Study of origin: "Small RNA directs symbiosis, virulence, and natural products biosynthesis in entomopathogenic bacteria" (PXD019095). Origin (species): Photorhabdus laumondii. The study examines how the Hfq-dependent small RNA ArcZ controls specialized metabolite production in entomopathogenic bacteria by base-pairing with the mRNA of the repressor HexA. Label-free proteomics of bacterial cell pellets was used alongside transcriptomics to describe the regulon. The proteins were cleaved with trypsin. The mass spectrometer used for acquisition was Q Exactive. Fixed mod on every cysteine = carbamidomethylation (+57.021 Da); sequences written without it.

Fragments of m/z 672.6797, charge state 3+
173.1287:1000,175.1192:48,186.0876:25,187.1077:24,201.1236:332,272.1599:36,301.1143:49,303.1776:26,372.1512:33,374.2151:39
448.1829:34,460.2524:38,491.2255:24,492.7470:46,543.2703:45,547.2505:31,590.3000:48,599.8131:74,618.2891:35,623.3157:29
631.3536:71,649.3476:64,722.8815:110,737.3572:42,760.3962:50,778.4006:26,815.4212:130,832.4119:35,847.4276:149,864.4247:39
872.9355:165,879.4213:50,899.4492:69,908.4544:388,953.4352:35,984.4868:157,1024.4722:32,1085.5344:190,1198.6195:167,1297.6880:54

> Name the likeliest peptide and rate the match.
TVADGQFVLTHSEGSIAGAR
Certainty: 0.99
Alternatives: none

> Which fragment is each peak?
[(173.1287, "a2"), (175.1192, "y1"), (186.0876, "GQ internal"), (201.1236, "b2"), (272.1599, "b3"), (301.1143, "DGQ internal"), (303.1776, "y3"), (372.1512, "ADGQ internal"), (374.2151, "y4"), (448.1829, "DGQF internal"), (492.7470, "y10^2+"), (543.2703, "y11^2+"), (599.8131, "y12^2+"), (631.3536, "y7"), (649.3476, "y13^2+"), (722.8815, "y14^2+"), (760.3962, "y8"), (778.4006, "y15-NH3^2+"), (815.4212, "y16^2+"), (847.4276, "y9"), (864.4247, "y17-NH3^2+"), (872.9355, "y17^2+"), (899.4492, "y18-H2O^2+"), (908.4544, "y18^2+"), (984.4868, "y10"), (1085.5344, "y11"), (1198.6195, "y12"), (1297.6880, "y13")]

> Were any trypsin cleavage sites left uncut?
Zero.

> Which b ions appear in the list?
b2 and b3.